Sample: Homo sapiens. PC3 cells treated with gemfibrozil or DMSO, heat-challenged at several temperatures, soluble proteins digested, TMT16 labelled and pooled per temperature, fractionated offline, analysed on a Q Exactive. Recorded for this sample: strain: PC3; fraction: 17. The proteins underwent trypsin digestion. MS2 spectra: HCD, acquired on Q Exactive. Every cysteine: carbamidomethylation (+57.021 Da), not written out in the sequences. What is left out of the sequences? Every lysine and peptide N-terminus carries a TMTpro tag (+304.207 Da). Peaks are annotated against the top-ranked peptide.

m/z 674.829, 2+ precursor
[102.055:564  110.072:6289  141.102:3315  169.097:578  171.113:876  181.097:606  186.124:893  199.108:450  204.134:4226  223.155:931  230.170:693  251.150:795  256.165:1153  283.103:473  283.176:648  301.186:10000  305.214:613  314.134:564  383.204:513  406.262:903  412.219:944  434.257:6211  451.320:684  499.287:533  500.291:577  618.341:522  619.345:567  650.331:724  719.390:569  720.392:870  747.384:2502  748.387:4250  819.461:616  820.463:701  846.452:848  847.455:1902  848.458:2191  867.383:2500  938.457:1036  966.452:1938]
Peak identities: {"y3": 383.204, "b1": 434.257, "b3": 650.331, "b5": 867.383, "b6": 966.452, "a1": 406.262, "a6": 938.457, "imm. E": 102.055, "imm. H": 110.072, "cleaved tag": 305.214}
Peptide: ETDCGVHIN (prob. 95%)
Modifications: only the fixed ones
Molecular formula: C49[13C]7H90N14[15N]2O20S
Theoretical neutral mass: 1347.6414 Da
Matched intensity: 32%
Precursor neutral mass: 1347.643 Da
Peptide ends: one end was not made by the enzyme
Order taken from the database: T2-D3, C4-G5, H7-N9